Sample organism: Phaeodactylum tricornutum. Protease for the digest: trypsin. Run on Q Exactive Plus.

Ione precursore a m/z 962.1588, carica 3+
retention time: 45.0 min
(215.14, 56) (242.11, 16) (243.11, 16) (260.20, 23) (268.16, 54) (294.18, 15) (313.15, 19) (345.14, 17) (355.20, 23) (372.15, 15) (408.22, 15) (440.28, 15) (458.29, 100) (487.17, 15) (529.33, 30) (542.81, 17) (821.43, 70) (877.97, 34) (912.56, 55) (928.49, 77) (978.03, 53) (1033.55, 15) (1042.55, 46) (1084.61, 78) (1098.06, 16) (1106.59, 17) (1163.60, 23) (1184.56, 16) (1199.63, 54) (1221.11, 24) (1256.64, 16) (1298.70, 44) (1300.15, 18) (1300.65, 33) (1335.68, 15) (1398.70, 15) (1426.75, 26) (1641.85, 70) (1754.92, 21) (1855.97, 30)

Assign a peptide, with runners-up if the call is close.
LTASADNQEVTISQQVDGDNRIAPTLK
Confidence: 0.99
Other possibilities: none close

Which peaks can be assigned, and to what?
b_2 (215.14), internal NQ (243.11), y_2 (260.20), b_3-H2O (268.16), internal ASAD (345.14), b_4-H2O (355.20), internal NQE (372.15), y_4-H2O (440.28), y_4 (458.29), internal DNQE (487.17), y_5 (529.33), y_10++ (542.81), y_15++ (821.43), y_16++ (877.97), y_8 (912.56), y_17++ (928.49), y_18++ (978.03), y_19-H2O++ (1033.55), y_19++ (1042.55), y_10 (1084.61), y_20-NH3++ (1098.06), y_20++ (1106.59), y_21++ (1163.60), y_11 (1199.63), y_22++ (1221.11), y_23++ (1256.64), y_12 (1298.70), y_24++ (1300.15), y_24++ isotope (1300.65), y_25++ (1335.68), y_13 (1426.75), y_15 (1641.85), y_16 (1754.92), y_17 (1855.97)

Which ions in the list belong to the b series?
b2.

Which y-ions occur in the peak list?
y2, y4, y5, y8, y10, y11, y12, y13, y15, y16, y17, y18, y19, y20, y21, y22, y23, y24 and y25.

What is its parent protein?
Uncharacterized protein (PHATRDRAFT_49286, B7GA37), residues 213 to 239.

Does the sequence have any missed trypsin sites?
The chain stayed uncut after R21, which makes 1.